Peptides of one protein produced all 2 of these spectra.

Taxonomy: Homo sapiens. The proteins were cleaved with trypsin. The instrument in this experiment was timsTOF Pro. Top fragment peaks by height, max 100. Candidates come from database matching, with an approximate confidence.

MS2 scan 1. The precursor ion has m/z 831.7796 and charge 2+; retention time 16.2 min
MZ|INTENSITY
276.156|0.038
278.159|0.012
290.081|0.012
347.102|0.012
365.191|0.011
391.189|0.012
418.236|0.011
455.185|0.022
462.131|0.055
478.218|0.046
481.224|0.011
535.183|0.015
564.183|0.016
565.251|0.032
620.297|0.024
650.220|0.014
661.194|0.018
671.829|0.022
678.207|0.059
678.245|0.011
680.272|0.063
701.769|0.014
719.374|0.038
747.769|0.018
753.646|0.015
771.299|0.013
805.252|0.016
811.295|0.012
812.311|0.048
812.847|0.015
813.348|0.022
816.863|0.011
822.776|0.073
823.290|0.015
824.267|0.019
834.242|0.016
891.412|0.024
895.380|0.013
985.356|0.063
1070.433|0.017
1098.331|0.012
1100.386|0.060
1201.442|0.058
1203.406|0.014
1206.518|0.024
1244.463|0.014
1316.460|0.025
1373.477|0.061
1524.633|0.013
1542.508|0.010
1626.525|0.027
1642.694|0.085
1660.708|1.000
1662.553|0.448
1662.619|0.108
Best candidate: C[Propionamide]DGDTDC[Propionamide]MDSSDEK
P(correct): 0.99
Identified fragments: parent = 1662.55, parent-H2O++ = 822.78, y8 = 985.36, y6 = 680.27, y12 = 1373.48, y9 = 1100.39, b6 = 678.21, y10 = 1201.44, b4 = 462.13, y4 = 478.22, y2 = 276.16, y5 = 565.25, y11 = 1316.46, b7-H2O = 834.24, y11-NH3++ = 650.22, b9 = 1098.33, b2 = 290.08, b3 = 347.10, y3 = 391.19, y12-H2O++ = 678.25

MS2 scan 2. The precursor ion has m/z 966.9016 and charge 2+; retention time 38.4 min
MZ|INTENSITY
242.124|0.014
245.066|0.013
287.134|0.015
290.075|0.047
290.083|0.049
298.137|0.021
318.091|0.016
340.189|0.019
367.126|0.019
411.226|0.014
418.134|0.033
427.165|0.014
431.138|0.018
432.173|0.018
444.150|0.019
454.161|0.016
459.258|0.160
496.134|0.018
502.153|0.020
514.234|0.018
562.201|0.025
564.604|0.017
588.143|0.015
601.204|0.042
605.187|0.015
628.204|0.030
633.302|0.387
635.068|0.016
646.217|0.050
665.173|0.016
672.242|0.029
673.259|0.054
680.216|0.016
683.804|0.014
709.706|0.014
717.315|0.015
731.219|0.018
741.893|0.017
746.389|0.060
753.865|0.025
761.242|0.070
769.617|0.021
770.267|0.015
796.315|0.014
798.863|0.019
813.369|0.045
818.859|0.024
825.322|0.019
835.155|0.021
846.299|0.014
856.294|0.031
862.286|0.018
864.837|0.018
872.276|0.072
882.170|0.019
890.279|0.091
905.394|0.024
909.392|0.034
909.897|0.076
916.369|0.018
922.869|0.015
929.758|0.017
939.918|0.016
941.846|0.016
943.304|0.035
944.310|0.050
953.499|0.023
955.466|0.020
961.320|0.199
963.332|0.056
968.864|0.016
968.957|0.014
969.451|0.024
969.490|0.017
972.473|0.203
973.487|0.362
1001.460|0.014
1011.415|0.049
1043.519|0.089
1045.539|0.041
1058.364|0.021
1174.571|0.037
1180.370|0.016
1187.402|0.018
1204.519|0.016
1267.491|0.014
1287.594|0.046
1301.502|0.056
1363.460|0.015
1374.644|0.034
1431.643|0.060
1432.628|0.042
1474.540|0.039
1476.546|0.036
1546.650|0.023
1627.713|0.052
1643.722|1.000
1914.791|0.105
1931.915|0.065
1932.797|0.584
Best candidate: DC[Propionamide]PDGSDEAPEIC[Propionamide]PQSK
P(correct): 0.99
Identified fragments: y15 = 1643.72, parent = 1932.80, y5 = 633.30, y8 = 972.47, b9 = 961.32, y4 = 459.26, b8 = 890.28, y9 = 1043.52, b8-H2O = 872.28, b7 = 761.24, y6 = 746.39, y13 = 1431.64, b6 = 646.22, b2 = 290.08, y11 = 1287.59, y15-H2O++ = 813.37, b13 = 1474.54, b9-H2O = 943.30, y16++ = 909.39, y12 = 1374.64, b6-H2O = 628.20, y14 = 1546.65, b10 = 1058.36, y8-NH3 = 955.47, b4 = 502.15, PEI internal = 340.19, PEIC[Propionamide] internal = 514.23, b11 = 1187.40, a8 = 862.29, APEI internal = 411.23

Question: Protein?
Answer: Prolow-density lipoprotein receptor-related protein 1 (LRP1, Q07954).